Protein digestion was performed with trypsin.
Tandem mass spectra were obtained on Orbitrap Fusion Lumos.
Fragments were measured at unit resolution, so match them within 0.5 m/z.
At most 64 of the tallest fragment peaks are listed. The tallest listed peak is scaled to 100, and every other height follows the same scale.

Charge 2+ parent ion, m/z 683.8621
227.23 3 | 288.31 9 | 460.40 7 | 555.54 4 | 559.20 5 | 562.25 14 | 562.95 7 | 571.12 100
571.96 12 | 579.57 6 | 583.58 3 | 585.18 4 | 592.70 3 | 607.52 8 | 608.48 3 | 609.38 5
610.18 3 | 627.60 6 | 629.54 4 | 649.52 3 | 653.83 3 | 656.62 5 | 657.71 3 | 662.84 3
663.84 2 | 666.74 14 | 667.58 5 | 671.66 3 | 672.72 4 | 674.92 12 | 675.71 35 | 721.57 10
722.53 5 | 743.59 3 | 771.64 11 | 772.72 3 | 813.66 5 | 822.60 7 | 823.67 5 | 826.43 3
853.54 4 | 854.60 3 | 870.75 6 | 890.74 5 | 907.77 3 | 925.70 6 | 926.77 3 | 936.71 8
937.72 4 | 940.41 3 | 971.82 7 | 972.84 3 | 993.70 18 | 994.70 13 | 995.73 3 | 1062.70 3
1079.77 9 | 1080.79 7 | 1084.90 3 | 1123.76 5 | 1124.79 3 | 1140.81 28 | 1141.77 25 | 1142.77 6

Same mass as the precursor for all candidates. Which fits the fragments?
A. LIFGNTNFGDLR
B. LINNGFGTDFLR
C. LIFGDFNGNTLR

A: LIFGNTNFGDLR.

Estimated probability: 99%
Ions assigned: y10++ = 571.12 | y10 = 1140.81 | y10 isotope = 1141.77 | y9 = 993.70 | y9 isotope = 994.70 | precursor-H2O++ = 674.92 | y6 = 721.57 | y2 = 288.31 | b10 = 1079.77 | y5 = 607.52 | y7 = 822.60 | b10 isotope = 1080.79 | y4 = 460.40 | y6 isotope = 722.53 | y10-NH3 = 1123.76 | y7 isotope = 823.67 | b6-NH3 = 629.54 | y10-NH3 isotope = 1124.79 | y5 isotope = 608.48 | b8 = 907.77 | b10-NH3 = 1062.70 | b7-NH3 = 743.59